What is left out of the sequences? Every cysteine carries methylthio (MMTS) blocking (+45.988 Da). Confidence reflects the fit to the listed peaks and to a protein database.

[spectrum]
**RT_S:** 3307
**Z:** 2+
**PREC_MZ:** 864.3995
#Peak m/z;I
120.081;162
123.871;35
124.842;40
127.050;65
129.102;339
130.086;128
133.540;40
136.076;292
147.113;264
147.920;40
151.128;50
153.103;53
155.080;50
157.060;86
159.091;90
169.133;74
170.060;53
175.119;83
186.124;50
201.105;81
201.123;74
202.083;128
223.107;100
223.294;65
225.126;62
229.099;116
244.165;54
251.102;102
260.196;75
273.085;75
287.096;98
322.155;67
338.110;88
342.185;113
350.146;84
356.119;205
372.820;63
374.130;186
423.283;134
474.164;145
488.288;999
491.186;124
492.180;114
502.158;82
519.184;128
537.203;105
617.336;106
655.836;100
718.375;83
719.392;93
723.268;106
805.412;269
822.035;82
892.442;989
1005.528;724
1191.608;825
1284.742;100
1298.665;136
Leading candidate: GDNSYWLSSTEPMLK
Est. probability: 99%
Alternative assignments: nothing close
Mods: none; Bonds covered: 11 of 14; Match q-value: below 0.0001; Neutral mass: 1726.784 Da
Marked peaks: y4 (488.288), y8 (892.442), y10 (1191.608), y9 (1005.528), y1-H2O (129.102), Imm-Y (136.076), y7 (805.412), y1 (147.113), b4-H2O (356.119), b4 (374.130), internal-NS (202.083), b5-H2O (519.184), y1-NH3 (130.086), internal-PM (229.099), internal-PML (342.185), b6 (723.268), y5 (617.336), internal-SY (251.102), internal-SY-CO (223.107), b3 (287.096), Imm-W (159.091), y6 (718.375), internal-PM-CO (201.105), y2 (260.196), internal-LS (201.123)

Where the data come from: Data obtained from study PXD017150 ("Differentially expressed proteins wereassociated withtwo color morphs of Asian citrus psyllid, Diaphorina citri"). Organism(s): Diaphorina citri. Whole psyllids cryoground, TCA/acetone precipitation, urea/TEAB resuspension, DTT reduction, MMTS alkylation, trypsin digestion, MCX SPE cleanup; LC-MS/MS on a Q Exactive. Proteins were proteolysed with trypsin. Instrument of acquisition: Q Exactive.